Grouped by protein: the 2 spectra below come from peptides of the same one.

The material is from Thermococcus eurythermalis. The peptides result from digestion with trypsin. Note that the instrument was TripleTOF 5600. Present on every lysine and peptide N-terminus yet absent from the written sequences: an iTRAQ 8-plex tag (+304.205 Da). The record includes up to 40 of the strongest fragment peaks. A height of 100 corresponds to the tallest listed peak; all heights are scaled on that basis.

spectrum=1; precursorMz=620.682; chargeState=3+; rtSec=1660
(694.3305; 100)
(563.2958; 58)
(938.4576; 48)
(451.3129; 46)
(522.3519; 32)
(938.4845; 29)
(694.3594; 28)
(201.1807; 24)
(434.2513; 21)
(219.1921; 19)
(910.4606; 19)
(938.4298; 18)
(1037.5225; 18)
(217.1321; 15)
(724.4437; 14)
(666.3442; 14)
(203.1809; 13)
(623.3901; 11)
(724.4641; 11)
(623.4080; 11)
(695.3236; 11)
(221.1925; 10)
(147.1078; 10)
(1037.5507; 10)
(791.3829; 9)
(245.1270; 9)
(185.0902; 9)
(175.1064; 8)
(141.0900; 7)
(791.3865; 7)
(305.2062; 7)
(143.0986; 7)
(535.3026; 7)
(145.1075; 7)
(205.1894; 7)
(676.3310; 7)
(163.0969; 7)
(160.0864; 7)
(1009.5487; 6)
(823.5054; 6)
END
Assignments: 451.3129 y1 +K, 522.3519 y2 +A, 623.4080 y3 +T, 724.4437 y4 +T, 823.5054 y5 +V, 434.2513 b1 +E, 563.2958 b2 +E, 694.3305 b3 +M, 791.3865 b4 +P, 938.4576 b5 +F, 1037.5225 b6 +V, 676.3310 b3-H2O, 535.3026 a2, 666.3442 a3, 910.4606 a5, 217.1321 internal PF-CO, 245.1270 internal PF
Peptide: EEMPFVVTTAK (prob. 0.99)

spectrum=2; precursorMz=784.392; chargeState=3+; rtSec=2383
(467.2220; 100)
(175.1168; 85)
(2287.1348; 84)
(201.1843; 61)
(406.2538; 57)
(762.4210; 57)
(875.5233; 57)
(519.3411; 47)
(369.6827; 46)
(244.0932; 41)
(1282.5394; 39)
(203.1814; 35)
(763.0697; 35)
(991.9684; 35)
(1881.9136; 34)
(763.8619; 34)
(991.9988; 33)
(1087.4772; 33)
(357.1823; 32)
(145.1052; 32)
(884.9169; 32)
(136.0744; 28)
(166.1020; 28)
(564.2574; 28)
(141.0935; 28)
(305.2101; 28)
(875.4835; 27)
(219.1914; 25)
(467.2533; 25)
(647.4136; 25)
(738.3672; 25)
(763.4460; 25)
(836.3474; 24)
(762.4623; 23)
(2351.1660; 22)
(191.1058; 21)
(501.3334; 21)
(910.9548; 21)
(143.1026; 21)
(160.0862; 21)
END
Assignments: 175.1168 y1 +R, 467.2220 y3 +YE, 738.3672 y5 +RD, 369.6827 y5^2, 1087.4772 y8 +AYD, 406.2538 b1 +T, 519.3411 b2 +I, 647.4136 b3 +Q, 762.4210 b4 +D, 875.5233 b5 +L, 836.3474 y6-NH3, 501.3334 b2-H2O, 244.0932 internal QD, 136.0744 imm(Y), 305.2101 whole tag
Peptide: TIQDLLM[Oxidation]EAYDRDYER (prob. 0.90)

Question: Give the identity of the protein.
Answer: Probable Brix domain-containing ribosomal biogenesis protein (TEU_06880, A0A097QUC8).

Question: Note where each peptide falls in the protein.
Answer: TIQDLLMEAYDRDYER (37-52), EEMPFVVTTAK (103-113).

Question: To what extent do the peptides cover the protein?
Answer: Residues covered: 27; residues in the protein: 216; coverage: 12%.